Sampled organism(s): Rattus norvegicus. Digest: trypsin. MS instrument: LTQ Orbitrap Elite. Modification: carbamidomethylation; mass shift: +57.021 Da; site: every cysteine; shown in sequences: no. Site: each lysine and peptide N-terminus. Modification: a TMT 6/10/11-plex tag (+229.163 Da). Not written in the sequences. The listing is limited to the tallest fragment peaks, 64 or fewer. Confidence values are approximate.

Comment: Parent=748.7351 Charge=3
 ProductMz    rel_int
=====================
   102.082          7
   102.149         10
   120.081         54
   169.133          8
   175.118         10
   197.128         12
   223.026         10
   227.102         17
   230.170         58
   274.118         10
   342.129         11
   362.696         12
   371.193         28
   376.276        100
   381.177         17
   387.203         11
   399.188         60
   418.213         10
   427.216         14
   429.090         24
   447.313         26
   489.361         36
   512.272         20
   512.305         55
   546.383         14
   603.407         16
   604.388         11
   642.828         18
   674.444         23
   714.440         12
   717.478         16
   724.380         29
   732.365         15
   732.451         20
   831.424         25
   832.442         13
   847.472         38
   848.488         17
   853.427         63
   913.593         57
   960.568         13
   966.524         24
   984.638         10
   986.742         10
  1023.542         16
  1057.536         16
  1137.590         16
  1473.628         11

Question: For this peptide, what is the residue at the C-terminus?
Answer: Lysine, written K.

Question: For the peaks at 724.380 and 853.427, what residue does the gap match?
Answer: The spacing of 129.047 matches glutamate (E), whose residue mass is 129.043.

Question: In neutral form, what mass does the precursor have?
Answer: Neutral mass = 3 × (m/z − 1.00728) = 2243.183 Da.

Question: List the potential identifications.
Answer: {"PANPDEIGNFIDENLK": "99%"}

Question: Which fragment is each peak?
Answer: 376.276: y1, 853.427: b6, 230.170: whole tag, 512.305: b3, 120.081: F immonium, 847.472: y5, 489.361: y2, 724.380: b5, 966.524: b7, 732.451: y4, 603.407: y3, 1137.590: b9, 1023.542: b8, 960.568: y6, 714.440: y4-H2O, 342.129: int. PDE

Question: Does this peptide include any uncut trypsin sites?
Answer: Zero.